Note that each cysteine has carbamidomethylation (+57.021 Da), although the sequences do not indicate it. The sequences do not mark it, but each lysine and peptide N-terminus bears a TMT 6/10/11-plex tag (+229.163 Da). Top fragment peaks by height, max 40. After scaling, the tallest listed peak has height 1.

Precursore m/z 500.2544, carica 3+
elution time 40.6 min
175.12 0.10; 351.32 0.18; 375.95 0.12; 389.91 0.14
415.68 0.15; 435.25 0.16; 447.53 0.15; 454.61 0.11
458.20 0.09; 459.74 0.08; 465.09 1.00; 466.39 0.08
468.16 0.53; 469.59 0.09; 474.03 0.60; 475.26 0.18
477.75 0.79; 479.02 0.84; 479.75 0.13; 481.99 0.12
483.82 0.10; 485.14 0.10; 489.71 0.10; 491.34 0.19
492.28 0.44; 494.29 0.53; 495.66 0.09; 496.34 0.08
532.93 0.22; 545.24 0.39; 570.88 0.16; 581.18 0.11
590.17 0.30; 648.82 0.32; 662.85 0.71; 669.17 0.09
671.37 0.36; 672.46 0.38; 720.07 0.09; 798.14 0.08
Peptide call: EADRESFPYR, probability 0.99
PTMs: only the fixed ones
Chemical formula: C63[13C]4H100N17[15N]O21
Mass error: -0.1 ppm
Share of listed intensity explained: 33%
Protein match: Lysosomal-trafficking regulator (Lyst, P97412)
Taxon: Mus musculus
Precursor neutral mass: 1497.741 Da
Residues whose order the peaks leave open: A2-D3, R4-E5, S6-F7
Fragment matches: y1 (175.12), y3 (435.25), y5 (669.17), y7++ (477.75), y9++ (570.88), b3 (545.24), b5++ (415.68), b7++ (532.93), b8++ (581.18), b9++ (662.85), precursor-H2O+++ (494.29)

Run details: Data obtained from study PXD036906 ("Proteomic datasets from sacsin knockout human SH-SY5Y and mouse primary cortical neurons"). Biological source: Mus musculus. Proteins were proteolysed with trypsin. Fragmentation method: CID. Low-resolution MS/MS; allow 0.5 m/z on fragment masses.